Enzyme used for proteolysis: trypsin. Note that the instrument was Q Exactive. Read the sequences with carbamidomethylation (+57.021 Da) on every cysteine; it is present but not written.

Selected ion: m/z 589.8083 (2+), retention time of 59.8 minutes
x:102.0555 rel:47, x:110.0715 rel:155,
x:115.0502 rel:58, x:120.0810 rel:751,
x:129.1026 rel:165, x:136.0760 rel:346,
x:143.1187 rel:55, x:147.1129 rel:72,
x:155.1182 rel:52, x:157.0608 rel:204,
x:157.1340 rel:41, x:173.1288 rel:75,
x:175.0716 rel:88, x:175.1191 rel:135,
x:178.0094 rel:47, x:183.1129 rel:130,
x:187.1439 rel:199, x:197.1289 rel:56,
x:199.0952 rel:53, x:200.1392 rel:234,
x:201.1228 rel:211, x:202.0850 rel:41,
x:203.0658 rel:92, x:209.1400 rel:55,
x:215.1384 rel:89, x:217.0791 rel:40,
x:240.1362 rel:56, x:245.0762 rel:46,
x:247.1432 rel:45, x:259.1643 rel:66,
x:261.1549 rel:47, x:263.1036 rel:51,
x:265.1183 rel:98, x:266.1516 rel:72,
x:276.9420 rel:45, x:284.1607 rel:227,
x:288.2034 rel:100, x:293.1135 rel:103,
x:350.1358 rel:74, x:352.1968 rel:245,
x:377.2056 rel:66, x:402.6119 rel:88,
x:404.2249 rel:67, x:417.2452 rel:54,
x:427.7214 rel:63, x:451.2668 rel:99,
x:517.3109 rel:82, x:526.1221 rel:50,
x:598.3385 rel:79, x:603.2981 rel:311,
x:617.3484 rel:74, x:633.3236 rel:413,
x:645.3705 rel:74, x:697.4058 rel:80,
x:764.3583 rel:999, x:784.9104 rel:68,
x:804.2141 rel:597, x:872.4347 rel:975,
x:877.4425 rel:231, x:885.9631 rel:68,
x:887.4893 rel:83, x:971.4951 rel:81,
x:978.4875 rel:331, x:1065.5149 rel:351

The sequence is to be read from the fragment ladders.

The neutral mass is 1177.602 Da for the 2+ precursor at m/z 589.8083.

y series, C-terminal residue first, counted from water plus a proton (19.018):
y1 175.1191: +156.1013 = R
y2 288.2034: +113.0843 = L/I
y3 417.2452: +129.0418 = E
y5 633.3236: +216.0784 = a gap, perhaps D + T, or E + S
y6 764.3583: +131.0347 = M
y7 877.4425: +113.0842 = L/I
y8 978.4875: +101.0450 = T
y9 1065.5149: +87.0274 = S
From the last y ion to the intact peptide (MH+): 113.09 = L/I

That gives LSTLM{216.0784}ELR; these steps do not settle the rest. Any L could be I.

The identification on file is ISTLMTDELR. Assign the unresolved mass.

TD accounts for the 216.0784 gap (calc. 216.075).
The peptide's calculated mass is 1177.601 Da.

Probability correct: 0.99
What each peak is: 175.12 (y1); 288.20 (y2); 417.25 (y3); 633.32 (y5); 764.36 (y6); 877.44 (y7); 978.49 (y8); 1065.51 (y9); 201.12 (b2); 183.11 (b2-H2O); 284.16 (b3-H2O); 173.13 (a2); 102.06 (imm E)